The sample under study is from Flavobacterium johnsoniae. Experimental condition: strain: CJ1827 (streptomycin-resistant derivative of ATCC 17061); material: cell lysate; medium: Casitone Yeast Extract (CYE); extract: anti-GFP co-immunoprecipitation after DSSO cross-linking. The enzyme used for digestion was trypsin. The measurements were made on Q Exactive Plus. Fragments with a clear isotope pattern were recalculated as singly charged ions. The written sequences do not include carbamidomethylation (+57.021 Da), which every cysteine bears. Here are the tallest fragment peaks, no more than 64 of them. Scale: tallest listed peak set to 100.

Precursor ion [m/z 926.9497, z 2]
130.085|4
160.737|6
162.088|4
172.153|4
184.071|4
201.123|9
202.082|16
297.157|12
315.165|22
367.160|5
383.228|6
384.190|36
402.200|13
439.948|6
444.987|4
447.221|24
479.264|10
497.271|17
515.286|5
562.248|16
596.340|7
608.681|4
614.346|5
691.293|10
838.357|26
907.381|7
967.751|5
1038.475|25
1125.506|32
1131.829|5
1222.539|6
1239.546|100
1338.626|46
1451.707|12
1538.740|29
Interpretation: NSLSLVNSISFEDGNEK
Probability correct: 80%
Alternatives: NSLSLVNSISFEDANDK (10%)
Measured neutral mass: 1851.885 Da
Peak assignments, taking the likeliest candidate: [(130.085, "y1-17"), (184.071, "b2-18"), (201.123, "int(SL)"), (202.082, "b2"), (297.157, "b3-18"), (315.165, "b3"), (384.190, "b4-18"), (402.200, "b4"), (447.221, "y4"), (497.271, "b5-18"), (515.286, "b5"), (562.248, "y5"), (596.340, "b6-18"), (614.346, "b6"), (691.293, "y6"), (838.357, "y7"), (907.381, "y8-18"), (1038.475, "y9"), (1125.506, "y10"), (1222.539, "y11-17"), (1239.546, "y11"), (1338.626, "y12"), (1451.707, "y13"), (1538.740, "y14")]